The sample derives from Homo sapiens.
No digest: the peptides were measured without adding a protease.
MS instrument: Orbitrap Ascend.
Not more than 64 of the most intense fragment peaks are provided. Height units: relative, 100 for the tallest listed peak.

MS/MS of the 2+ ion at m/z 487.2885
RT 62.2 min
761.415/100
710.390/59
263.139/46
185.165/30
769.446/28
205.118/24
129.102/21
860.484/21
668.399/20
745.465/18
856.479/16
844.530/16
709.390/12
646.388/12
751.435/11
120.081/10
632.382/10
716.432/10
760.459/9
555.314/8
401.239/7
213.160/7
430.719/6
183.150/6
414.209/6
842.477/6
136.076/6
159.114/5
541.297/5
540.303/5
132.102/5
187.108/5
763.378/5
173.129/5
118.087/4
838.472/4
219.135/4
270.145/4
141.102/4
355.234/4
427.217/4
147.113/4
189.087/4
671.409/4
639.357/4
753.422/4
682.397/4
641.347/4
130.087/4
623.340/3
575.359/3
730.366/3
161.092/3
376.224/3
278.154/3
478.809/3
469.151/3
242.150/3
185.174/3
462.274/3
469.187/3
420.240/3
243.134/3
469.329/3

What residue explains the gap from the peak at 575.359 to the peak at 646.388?
The residue matching the gap of 71.029 is alanine (A), residue mass 71.037.

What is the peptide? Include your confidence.
LDVALRTSV
How sure: 0.99

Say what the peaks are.
mz,ion
118.087,y1
187.108,y2-H2O
205.118,y2
376.224,b7-H2O(2+)
420.240,b8-NH3(2+)
462.274,y4
575.359,y5
646.388,y6
668.399,b6
745.465,y7
751.435,b7-H2O
769.446,b7
838.472,b8-H2O
842.477,y8-H2O
856.479,b8
860.484,y8

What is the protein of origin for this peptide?
Titin (TTN, Q8WZ42), residues 28200 to 28208.

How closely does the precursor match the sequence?
Error in ppm: +2.1 (calculated m/z 487.2875).

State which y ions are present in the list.
y1, y2, y4, y5, y6, y7 and y8.